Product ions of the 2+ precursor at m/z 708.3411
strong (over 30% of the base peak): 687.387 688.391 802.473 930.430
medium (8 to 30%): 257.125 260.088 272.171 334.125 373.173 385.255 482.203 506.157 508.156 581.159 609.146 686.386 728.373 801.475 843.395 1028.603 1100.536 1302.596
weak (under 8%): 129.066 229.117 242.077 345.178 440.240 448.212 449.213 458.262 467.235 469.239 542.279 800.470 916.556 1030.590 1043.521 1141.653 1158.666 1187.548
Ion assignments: 930.430 -> y8, 1100.536 -> y10, 272.171 -> y2, 728.373 -> y6, 373.173 -> b4, 385.255 -> y3, 1302.596 -> y12, 260.088 -> int(N(+0.98)SG), 843.395 -> y7, 345.178 -> a4, 1187.548 -> y11, 242.077 -> int(N(+0.98)SG-H2O), 1043.521 -> y9, 229.117 -> b2
Match: LN(+0.98)SGISDNNDLPR, 99%
PTMs: deamidation on N2
Share of listed intensity explained: 38%
Bond coverage: 9 of 12
Residues whose order the peaks leave open: N8-D10, P12-R13

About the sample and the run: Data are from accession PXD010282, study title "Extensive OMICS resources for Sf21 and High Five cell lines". The study covers Spodoptera frugiperda and Trichoplusia ni. Conditions of this sample: strain: High Five; material: cells; extract: tryptic peptides, high pH reversed-phase prefractionated; method: MaxQuant Andromeda peak list, HCD FTMS. Proteolysis: trypsin. The peak lists were processed by MaxQuant, which moves fragments of known charge to their 1+ m/z.